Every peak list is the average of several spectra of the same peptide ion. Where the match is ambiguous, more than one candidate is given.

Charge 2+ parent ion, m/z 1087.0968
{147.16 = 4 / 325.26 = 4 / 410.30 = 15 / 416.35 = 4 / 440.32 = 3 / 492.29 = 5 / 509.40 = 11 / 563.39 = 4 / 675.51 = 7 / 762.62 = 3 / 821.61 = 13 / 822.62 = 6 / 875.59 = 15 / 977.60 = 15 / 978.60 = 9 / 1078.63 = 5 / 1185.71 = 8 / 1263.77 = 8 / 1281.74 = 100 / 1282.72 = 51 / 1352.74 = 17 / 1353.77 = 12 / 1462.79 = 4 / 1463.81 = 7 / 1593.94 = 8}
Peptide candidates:
1. APLAQVLQAPPPDSIQIETGK [probable, 90%]
Elemental formula: C97H161N25O31 | Calculated monoisotopic mass: 2172.1790 Da | Backbone bonds with an ion: 4 of 20 | Order taken from the database: A1-V6, L7-Q8, P10-G20
Peaks accounted for: y1 = 147.16 | a4 = 325.26 | y4-H2O = 416.35 | b6-NH3 = 563.39 | b8 = 821.61 | b8 isotope = 822.62 | y8 or b9-NH3 = 875.59 | y12-H2O = 1263.77 | y12 = 1281.74 | y12 isotope = 1282.72 | y13 = 1352.74 | y13 isotope = 1353.77 | y14-H2O = 1462.79 | y14-NH3 = 1463.81 | y15 = 1593.94

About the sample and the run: The origin of the sample is Zea mays. Fragmentation type: HCD. Fragment masses are of low resolution, good to about 0.5 m/z.